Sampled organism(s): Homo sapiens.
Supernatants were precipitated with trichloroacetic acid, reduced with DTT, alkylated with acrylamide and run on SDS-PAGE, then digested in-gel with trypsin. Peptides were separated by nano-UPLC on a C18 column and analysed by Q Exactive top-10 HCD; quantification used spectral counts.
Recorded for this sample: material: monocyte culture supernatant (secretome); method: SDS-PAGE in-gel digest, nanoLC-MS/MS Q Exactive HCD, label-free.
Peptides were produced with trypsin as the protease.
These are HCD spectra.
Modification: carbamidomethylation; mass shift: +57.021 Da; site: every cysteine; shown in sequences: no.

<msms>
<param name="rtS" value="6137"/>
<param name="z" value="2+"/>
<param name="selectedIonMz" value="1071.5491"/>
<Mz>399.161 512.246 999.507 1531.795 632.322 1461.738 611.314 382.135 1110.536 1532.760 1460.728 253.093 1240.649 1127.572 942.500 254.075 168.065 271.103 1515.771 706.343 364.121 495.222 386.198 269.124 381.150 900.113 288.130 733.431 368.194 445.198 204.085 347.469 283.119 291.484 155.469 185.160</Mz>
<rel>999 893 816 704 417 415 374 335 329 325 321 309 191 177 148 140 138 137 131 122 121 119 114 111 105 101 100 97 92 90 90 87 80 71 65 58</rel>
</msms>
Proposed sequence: (+42.01)-NNQLVAGYLQGPNVNLEEK (confident)
Mods: acetylation on the N-terminus | Formula: C93H148N26O32 | Calculated mass: 2141.0753 Da | Precursor mass error: +3.9 ppm | Backbone bonds with an ion: 9 of 18 | Protein match: Interleukin-1 receptor antagonist protein (IL1RN, P18510) | Location: 52-70 | Taxon: Homo sapiens | Stretches of unproven order: N1-N2, G7-Y8, G11-V14, N15-K19
Annotated peaks:
253.09,b2-H2O
254.08,b2-NH3
269.12,internal GPN
271.10,b2
368.19,internal GPNV
381.15,b3-H2O
382.14,b3-NH3
399.16,b3
495.22,b4-NH3
512.25,b4
611.31,b5
632.32,y5
999.51,y9
1110.54,y10-NH3
1127.57,y10
1240.65,y11
1460.73,y13
1461.74,y13 isotope